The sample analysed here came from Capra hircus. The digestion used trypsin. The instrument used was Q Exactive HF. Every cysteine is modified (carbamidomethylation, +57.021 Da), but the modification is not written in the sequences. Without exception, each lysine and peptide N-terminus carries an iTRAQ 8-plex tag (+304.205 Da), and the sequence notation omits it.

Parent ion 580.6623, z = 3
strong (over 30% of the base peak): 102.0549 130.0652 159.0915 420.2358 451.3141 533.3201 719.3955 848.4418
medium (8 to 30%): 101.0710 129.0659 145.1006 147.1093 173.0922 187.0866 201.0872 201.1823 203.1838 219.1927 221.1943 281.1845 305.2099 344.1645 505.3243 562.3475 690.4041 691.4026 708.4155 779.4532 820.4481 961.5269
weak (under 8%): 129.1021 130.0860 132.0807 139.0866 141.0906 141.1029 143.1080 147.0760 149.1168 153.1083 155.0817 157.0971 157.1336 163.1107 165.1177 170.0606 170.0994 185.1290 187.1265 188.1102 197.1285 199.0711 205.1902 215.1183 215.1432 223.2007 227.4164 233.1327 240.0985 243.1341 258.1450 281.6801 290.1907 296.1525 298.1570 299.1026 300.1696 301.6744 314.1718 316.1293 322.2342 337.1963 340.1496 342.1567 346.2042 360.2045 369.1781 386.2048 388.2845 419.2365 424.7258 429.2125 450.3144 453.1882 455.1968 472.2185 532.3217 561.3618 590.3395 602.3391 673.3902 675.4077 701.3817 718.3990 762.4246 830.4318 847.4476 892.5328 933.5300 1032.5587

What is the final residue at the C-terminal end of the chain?
Lysine, K.

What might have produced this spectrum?
1. DLWELAEQK - very high, 99%

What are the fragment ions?
451.3141: y1, 290.1907: y2^2, 708.4155: y3, 779.4532: y4, 892.5328: y5, 420.2358: b1, 533.3201: b2, 719.3955: b3, 848.4418: b4, 961.5269: b5, 1032.5587: b6, 561.3618: y2-H2O, 562.3475: y2-NH3, 281.6801: y2-NH3^2, 690.4041: y3-H2O, 762.4246: y4-NH3, 701.3817: b3-H2O, 830.4318: b4-H2O, 505.3243: a2, 691.4026: a3, 820.4481: a4, 933.5300: a5, 157.1336: LA-CO internal, 173.0922: AE-CO internal, 185.1290: LA internal, 201.0872: AE internal, 243.1341: EL internal, 300.1696: LW internal, 314.1718: ELA internal, 316.1293: WE internal, 429.2125: LWE internal, 101.0710: Q immonium, 102.0549: E immonium, 159.0915: W immonium, 305.2099: tag ion

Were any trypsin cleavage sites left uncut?
Zero missed sites.

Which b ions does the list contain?
b1, b2, b3, b4, b5 and b6.

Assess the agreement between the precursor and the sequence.
Computed m/z 580.6644, giving -3.7 ppm error.

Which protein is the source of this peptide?
Biliverdin reductase A (A0A8C2QR99), residues 129 to 137; number of other genes with the same peptide: 4.